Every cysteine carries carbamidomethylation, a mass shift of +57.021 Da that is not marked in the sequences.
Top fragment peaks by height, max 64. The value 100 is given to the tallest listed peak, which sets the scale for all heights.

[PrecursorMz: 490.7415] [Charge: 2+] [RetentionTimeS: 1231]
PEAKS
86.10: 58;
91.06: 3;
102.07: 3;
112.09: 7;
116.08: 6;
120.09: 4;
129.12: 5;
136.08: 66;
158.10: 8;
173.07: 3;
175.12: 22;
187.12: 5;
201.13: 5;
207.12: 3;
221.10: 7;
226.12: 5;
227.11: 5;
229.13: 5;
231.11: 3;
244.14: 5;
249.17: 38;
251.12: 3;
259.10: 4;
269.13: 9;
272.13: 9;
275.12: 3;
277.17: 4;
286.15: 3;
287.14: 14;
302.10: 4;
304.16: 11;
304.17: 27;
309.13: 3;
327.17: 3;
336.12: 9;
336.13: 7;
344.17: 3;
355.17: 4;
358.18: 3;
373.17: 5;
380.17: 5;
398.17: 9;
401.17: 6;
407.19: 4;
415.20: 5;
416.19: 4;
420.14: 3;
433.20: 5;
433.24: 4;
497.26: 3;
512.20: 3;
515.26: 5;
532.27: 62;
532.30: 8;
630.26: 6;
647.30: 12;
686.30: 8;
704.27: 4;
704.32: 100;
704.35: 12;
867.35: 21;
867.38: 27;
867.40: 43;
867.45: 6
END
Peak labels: [(286.15, "y2-H2O"), (304.16, "y2"), (336.12, "internal-YGD"), (415.20, "y3-H2O"), (433.20, "y3"), (532.27, "y4"), (630.26, "y5-NH3"), (647.30, "y5"), (686.30, "y6-H2O"), (704.32, "y6"), (867.38, "y7")]
Proposed peptides:
* IYGDVEER - 99%
PTMs: none | Theoretical neutral mass: 979.4611 Da | Precursor error: +7.5 ppm | Backbone bonds with an ion: 6 of 7 | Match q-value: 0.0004 | Precursor neutral mass: 979.468 Da

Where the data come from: Experimental condition: organism: Helicobacter pylori. Protease for the digest: trypsin.